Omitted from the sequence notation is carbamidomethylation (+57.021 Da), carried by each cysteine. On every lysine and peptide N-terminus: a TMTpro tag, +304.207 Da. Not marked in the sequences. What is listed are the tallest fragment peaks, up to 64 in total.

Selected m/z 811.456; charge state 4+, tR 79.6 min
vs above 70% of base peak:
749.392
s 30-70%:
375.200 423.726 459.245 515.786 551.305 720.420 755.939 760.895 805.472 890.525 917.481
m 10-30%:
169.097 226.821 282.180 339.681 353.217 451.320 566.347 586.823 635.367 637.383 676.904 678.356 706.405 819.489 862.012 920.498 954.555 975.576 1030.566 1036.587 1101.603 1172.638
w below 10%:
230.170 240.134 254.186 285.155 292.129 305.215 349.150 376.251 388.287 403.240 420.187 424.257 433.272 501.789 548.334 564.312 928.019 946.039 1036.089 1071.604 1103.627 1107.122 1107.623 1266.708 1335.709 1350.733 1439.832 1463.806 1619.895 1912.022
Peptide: AGMNAPAIAAYQGVLASKDPAADK
Certainty: 0.99
Modified residues: only the fixed ones; Formula: C125[13C]21H239N31[15N]6O42S; Monoisotopic mass: 3241.7951 Da; Intensity explained: 64%; Bond coverage: 20 of 23; Source protein: Adventurous gliding motility protein U (agmU, Q6MPL7); Protein's organism: Bdellovibrio bacteriovorus; Residues the ladder does not order: P6-A7, V14-L15, P20-A21
Matched peaks: 169.097 [internal AP], 240.134 [internal APA], 282.180 [internal PAI], 285.155 [internal QGV], 292.129 [internal YQ], 305.215 [tag ion], 349.150 [internal YQG], 353.217 [internal APAI], 376.251 [b1+], 403.240 [y5++], 420.187 [internal AYQG], 424.257 [internal PAIAA], 433.272 [b2+], 451.320 [y1+], 548.334 [y2-H2O+], 564.312 [b3+], 566.347 [y2+], 635.367 [internal SKD], 637.383 [y3+], 676.904 [y7++], 678.356 [b4+], 706.405 [internal ASKD], 720.420 [y8++], 749.392 [b5+], 755.939 [y9++], 805.472 [y5+], 862.012 [y11++], 890.525 [y12++], 917.481 [b7+], 920.498 [y6+], 946.039 [y13-NH3++], 954.555 [y13++], 1030.566 [b8+], 1036.089 [y14++], 1036.587 [y14++ 13C], 1071.604 [y15++], 1101.603 [b9+], 1107.122 [y16++], 1107.623 [y16++ 13C], 1172.638 [b10+], 1335.709 [b11+], 1439.832 [y8+]

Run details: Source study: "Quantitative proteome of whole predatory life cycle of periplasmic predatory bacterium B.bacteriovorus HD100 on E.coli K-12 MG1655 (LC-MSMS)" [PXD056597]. Origin (species): Bdellovibrio bacteriovorus HD100. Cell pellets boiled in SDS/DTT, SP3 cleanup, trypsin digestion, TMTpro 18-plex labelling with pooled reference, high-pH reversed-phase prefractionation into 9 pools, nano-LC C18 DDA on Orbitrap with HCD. Experimental condition: strain: HD100 and K-12 MG1655; material: cell pellet; genotype: wild type; medium: Ca/HEPES buffer. Enzyme: trypsin. Spectra from Orbitrap Fusion Lumos.